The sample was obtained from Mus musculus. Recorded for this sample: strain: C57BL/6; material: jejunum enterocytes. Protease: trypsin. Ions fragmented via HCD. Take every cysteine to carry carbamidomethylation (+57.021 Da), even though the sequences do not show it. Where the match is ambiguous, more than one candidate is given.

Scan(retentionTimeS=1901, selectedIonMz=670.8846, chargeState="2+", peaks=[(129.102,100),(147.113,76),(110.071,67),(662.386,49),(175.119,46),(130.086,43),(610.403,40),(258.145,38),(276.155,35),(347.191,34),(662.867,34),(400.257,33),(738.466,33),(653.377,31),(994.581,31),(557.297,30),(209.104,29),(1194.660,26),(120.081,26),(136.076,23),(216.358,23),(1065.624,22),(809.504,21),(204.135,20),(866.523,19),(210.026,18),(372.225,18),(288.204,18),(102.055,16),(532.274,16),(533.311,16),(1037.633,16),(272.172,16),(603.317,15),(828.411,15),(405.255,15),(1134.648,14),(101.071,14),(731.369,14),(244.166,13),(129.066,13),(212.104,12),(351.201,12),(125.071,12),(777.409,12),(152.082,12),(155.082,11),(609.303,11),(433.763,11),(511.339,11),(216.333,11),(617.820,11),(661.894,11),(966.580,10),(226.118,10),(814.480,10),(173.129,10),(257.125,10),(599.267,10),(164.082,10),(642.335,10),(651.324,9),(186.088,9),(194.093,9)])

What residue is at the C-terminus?
Lysine, K.

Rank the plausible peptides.
RLQLVQAGQAEK, secure, 99%

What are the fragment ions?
[(147.113, "y1"), (276.155, "y2"), (347.191, "y3"), (532.274, "y5"), (603.317, "y6"), (731.369, "y7"), (511.339, "b4"), (610.403, "b5"), (738.466, "b6"), (809.504, "b7"), (405.255, "b7 2+"), (866.523, "b8"), (433.763, "b8 2+"), (994.581, "b9"), (1065.624, "b10"), (533.311, "b10 2+"), (1194.660, "b11"), (129.102, "y1-H2O"), (130.086, "y1-NH3"), (258.145, "y2-H2O"), (966.580, "a9"), (257.125, "QAG internal"), (101.071, "imm. Q"), (102.055, "imm. E")]

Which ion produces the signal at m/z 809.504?
Peak at m/z 809.504, assigned b7: the first 7 residues (RLQLVQA), charge 1+.

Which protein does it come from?
Phenylalanine--tRNA ligase alpha subunit (Farsa, Q8C0C7), residues 139 to 150; number of other genes with the same peptide: 1.

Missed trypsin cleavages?
Missed cleavage count: 1; located after R1.

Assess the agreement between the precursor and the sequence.
The calculated m/z equals 670.8859; accordingly, the error equals -1.9 ppm.